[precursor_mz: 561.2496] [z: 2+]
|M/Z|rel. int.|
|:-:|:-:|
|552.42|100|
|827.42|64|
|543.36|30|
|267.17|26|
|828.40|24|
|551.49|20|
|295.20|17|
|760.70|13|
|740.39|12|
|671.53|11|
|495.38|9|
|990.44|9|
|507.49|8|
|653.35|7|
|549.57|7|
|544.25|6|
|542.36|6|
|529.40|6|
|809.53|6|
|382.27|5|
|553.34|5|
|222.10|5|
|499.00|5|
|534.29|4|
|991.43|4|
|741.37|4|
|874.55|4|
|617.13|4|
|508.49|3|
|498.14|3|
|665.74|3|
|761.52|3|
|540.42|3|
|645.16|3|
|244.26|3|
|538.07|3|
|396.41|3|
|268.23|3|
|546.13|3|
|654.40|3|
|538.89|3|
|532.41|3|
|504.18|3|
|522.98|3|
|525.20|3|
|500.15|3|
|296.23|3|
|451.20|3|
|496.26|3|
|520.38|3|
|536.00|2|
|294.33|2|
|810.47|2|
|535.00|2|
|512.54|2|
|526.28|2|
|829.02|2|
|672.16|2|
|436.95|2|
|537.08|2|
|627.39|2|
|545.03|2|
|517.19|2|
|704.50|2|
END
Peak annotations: [(294.33, "y2"), (495.38, "y4"), (653.35, "y6"), (740.39, "y7"), (827.42, "y8"), (990.44, "y9"), (295.20, "b2"), (382.27, "b3"), (627.39, "b6"), (828.40, "b8"), (809.53, "y8-H2O"), (451.20, "b4-H2O"), (267.17, "a2"), (552.42, "precursor-H2O++"), (496.26, "y4 13C"), (654.40, "y6 13C"), (741.37, "y7 13C"), (991.43, "y9 13C")]
Likeliest peptide: MYSSSASNFK - confident
Modified residues: none
Molecular formula: C48H72N12O17S
Explained intensity: 58%
Bonds covered: 6 of 9
Observed mass: 1120.485 Da
Stretches of unproven order: S5-A6, S7-N8, F9-K10

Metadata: Origin (species): Magallana gigas. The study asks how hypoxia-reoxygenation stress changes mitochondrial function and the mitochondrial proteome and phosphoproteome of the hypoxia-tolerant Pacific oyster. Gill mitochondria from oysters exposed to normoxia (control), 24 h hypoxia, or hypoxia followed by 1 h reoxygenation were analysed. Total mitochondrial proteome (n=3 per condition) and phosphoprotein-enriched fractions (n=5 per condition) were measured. Sample details: material: gill mitochondria; extract: phosphoprotein-enriched mitochondrial proteins. The peptides come from proteins digested with trypsin. MS2 resolution: low (0.5 m/z tolerance).